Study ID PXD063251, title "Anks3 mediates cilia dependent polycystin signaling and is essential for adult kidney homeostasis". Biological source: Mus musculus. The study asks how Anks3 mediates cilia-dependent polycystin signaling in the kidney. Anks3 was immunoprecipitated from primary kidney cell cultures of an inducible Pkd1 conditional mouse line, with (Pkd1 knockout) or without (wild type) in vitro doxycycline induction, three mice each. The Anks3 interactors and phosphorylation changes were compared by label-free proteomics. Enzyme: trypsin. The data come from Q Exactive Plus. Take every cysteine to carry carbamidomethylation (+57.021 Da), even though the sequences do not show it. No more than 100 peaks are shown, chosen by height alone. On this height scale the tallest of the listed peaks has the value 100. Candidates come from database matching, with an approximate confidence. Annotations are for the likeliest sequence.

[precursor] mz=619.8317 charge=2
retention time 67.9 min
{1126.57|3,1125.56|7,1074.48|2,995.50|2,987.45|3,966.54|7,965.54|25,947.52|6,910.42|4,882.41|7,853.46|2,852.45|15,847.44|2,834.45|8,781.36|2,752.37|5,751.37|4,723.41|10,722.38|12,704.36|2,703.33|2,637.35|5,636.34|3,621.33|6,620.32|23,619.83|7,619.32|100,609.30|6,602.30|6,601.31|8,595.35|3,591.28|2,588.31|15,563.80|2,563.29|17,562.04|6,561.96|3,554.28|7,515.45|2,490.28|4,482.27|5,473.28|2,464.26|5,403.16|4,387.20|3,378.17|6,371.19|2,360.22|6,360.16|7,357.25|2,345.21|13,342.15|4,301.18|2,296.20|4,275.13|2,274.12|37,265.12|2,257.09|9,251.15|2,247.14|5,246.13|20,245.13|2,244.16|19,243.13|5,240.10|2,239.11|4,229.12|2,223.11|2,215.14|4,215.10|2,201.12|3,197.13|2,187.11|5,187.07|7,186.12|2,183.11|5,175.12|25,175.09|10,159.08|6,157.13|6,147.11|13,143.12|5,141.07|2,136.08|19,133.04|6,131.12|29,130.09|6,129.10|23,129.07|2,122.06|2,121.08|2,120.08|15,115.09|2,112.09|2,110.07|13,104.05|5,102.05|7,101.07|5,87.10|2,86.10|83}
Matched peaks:
immonium L/I	86.10
immonium L/I 13C	87.10
immonium Q	101.07
immonium E	102.05
immonium H	110.07
y1-H2O	129.10
y1-NH3	130.09
immonium C(cam)	133.04
y1	147.11
int. LE-CO	215.14
int. HT	239.11
int. LE	243.13
y2	244.16
a2	246.13
int. LH	251.15
b2	274.12
b2 13C	275.13
y3	345.21
int. LEQ	371.19
b3	387.20
int. CLE	403.16
y4-H2O	464.26
y4	482.27
y9-H2O 2+	554.28
y9 2+	563.29
y5	595.35
p 2+	619.83
y6	723.41
y7-H2O	834.45
y7	852.45
y7 13C	853.46
y8-H2O	947.52
y8	965.54
y8 13C	966.54
b8	995.50
y9	1125.56
y9 13C	1126.57
Peptide: ICLEQLHTPK - 0.99
Calculated monoisotopic mass: 1237.6489 Da; Precursor mass error: -0.0 ppm; Intensity explained: 47%; Backbone bonds with an ion: 9 of 9; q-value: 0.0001; Protein's organism: Mus musculus; Order not fixed by the main ion series: none